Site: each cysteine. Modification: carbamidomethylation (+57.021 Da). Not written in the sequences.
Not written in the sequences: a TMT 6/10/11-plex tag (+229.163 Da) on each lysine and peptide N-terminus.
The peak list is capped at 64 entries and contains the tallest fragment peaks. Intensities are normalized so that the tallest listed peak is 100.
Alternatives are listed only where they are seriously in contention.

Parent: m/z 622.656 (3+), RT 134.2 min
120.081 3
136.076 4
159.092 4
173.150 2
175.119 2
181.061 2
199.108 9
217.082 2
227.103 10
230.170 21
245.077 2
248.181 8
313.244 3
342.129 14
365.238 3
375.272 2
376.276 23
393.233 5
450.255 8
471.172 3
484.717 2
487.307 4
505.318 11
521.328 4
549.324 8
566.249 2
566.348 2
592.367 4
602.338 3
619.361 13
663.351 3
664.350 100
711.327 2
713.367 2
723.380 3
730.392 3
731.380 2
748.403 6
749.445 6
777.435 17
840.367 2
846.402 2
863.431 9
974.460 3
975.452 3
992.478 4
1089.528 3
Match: YGVDIPEDENEK - very strong, 99%
PTMs: only the fixed ones
Calculated monoisotopic mass: 1864.9460 Da
Share of listed intensity explained: 85%
Backbone bonds with an ion: 11 of 11
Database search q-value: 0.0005
From protein: Interferon-induced GTP-binding protein Mx1 (MX1, P20591)
Observed mass: 1864.946 Da
Stretches of unproven order: none
Assigned peaks: imm Y = 136.076, internal PE-CO = 199.108, internal ED-CO = 217.082, internal PE = 227.103, tag ion = 230.170, internal ED = 245.077, internal PED = 342.129, a1 = 365.238, y1 = 376.276, b1 = 393.233, b2 = 450.255, internal PEDE = 471.172, y2-H2O = 487.307, y2 = 505.318, a3 = 521.328, b3 = 549.324, y3-NH3 = 602.338, y3 = 619.361, b4 = 664.350, y4-H2O = 730.392, y4-NH3 = 731.380, y4 = 748.403, b5 = 777.435, y5-NH3 = 846.402, y5 = 863.431, y6-H2O = 974.460, y6-NH3 = 975.452, y6 = 992.478, y7 = 1089.528

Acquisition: Sample species: Homo sapiens. The sample: material: lung tissue; clinical group: never-smoker lung adenocarcinoma without EGFR or ALK alteration; extract: tryptic peptides, high-pH reversed-phase fraction, global proteome; fraction: 12. The protein sample was treated with trypsin for digestion. Fragmentation was carried out by HCD, with Q Exactive as the instrument.